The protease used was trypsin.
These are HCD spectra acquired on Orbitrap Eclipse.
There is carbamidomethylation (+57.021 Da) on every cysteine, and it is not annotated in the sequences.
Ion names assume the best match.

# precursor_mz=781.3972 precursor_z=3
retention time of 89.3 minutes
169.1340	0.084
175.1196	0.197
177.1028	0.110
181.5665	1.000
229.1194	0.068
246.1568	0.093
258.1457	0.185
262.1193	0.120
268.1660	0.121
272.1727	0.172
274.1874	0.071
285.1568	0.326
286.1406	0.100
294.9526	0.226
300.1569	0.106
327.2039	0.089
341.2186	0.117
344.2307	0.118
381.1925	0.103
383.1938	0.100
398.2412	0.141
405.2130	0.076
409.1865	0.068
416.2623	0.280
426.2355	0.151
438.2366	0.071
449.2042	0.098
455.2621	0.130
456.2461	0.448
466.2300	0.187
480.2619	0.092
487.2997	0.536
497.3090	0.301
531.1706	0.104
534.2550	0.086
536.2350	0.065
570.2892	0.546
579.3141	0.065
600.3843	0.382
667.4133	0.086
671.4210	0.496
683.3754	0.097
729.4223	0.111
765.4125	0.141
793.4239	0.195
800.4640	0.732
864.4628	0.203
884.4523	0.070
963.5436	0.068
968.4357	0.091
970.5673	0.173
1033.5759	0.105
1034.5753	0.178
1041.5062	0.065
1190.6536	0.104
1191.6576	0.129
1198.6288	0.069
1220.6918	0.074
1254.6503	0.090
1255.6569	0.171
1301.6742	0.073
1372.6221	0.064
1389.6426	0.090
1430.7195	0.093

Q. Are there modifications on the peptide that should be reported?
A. Yes, the peptide carries acetylation on K14 and acetylation on K19.

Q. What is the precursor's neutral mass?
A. 2341.170 Da, the result of (m/z minus 1.00728) times 3.

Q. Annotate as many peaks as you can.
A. y1 +R at 175.12 | y2 +A at 246.16 | y3 +K[Acetyl] at 416.26 | y4 +A at 487.30 | y5 +L at 600.38 | y6 +A at 671.42 | y7 +E at 800.46 | y8 +K[Acetyl] at 970.57 | y11 +DDT at 1301.67 | y12 +E at 1430.72 | b3 +GFG at 262.12 | b4 +F at 409.19 | b10 at 1041.51 | a2 at 177.10 | a4 at 381.19 | AVE internal at 300.16 | VSFA internal at 405.21

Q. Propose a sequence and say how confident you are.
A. GFGFVSFAVEDDTK[Acetyl]EALAK[Acetyl]AR (90%)